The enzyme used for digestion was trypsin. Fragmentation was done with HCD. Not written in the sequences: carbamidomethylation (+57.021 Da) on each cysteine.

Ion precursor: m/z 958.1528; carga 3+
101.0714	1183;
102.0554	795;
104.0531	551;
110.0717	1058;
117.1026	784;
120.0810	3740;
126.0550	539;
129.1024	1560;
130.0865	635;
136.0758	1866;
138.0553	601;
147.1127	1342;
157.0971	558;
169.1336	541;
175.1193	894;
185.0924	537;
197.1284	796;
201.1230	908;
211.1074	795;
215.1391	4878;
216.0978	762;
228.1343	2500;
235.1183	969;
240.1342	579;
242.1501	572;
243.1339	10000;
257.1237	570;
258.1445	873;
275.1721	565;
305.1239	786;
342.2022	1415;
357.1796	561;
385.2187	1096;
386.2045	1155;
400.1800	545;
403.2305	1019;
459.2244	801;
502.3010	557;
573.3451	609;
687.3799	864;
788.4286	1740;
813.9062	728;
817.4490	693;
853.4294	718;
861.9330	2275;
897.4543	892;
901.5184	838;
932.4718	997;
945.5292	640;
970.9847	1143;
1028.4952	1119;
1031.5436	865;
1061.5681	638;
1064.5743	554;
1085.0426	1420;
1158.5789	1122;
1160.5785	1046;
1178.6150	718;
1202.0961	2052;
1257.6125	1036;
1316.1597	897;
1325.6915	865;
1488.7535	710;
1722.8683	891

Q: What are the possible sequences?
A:
1. LEVQSFLDFAPHYFNYITNAVQQK | very strong

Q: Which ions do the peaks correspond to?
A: 147.1127 is y1, 275.1721 is y2, 403.2305 is y3, 502.3010 is y4, 573.3451 is y5, 687.3799 is y6, 788.4286 is y7, 901.5184 is y8, 1064.5743 is y9, 1178.6150 is y10, 1325.6915 is y11, 1488.7535 is y12, 1722.8683 is y14, 861.9330 is y14^2, 897.4543 is y15^2, 970.9847 is y16^2, 1028.4952 is y17^2, 1085.0426 is y18^2, 1158.5789 is y19^2, 1202.0961 is y20^2, 243.1339 is b2, 342.2022 is b3, 817.4490 is b7, 932.4718 is b8, 129.1024 is y1-H2O, 130.0865 is y1-NH3, 258.1445 is y2-NH3, 385.2187 is y3-H2O, 386.2045 is y3-NH3, 853.4294 is y14-NH3^2, 1257.6125 is y21-NH3^2, 215.1391 is a2, 216.0978 is int QS, 228.1343 is int VQ, 235.1183 is int PH, 257.1237 is int QQ, 357.1796 is int EVQ, 101.0714 is immonium Q, 102.0554 is immonium E, 110.0717 is immonium H, 120.0810 is immonium F, 136.0758 is immonium Y